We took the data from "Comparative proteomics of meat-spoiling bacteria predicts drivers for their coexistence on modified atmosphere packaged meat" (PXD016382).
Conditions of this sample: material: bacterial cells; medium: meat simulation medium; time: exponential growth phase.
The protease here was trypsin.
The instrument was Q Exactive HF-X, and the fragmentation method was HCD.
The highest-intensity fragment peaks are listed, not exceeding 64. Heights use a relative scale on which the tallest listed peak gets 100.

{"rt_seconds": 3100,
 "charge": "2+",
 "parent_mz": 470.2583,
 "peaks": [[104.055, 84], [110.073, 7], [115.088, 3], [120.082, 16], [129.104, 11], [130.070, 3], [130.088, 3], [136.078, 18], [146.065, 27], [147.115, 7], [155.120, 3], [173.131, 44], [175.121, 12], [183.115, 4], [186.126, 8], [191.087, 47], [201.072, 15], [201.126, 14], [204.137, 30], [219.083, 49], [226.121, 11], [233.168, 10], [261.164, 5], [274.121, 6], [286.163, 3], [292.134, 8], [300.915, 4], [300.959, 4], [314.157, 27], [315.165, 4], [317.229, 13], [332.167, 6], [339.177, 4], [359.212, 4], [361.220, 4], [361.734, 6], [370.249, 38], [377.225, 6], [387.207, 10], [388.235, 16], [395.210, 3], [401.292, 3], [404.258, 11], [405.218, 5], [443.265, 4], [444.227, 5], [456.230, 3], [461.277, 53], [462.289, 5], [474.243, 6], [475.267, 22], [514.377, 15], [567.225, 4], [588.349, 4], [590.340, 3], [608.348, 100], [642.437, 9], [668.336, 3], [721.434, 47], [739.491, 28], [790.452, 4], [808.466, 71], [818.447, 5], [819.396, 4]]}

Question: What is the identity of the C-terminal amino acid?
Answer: Lysine [K].

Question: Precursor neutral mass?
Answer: Subtract 1.00728 from the m/z and multiply the result by 2: 938.502 Da.

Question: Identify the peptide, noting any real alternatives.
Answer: MSIFGSIGK
Estimated probability: 99%

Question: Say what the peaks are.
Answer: 608.348: y6, 104.055: Imm-M, 808.466: y8, 461.277: y5, 219.083: b2, 191.087: a2, 721.434: y7, 173.131: internal-SI-CO, 204.137: y2, 314.157: b3-H2O, 120.082: Imm-F, 201.072: b2-H2O, 201.126: internal-SI, 404.258: y4, 129.104: y1-H2O, 233.168: internal-IF-CO, 292.134: internal-FGS, 186.126: y2-H2O, 147.115: y1, 332.167: b3, 274.121: internal-FGS-H2O, 405.218: internal-SIFG, 261.164: internal-IF, 790.452: y8-H2O, 361.220: y7 2+, 183.115: internal-SI-H2O, 443.265: y5-H2O, 130.088: y1-NH3, 590.340: y6-H2O

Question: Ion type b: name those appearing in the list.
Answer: b2 and b3.

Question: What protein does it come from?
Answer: Class II fructose-1,6-bisphosphate aldolase (fba, A0AB35G136, Leuconostoc gelidum), residues 284 to 292 (not unique: other genes encoding it, 1).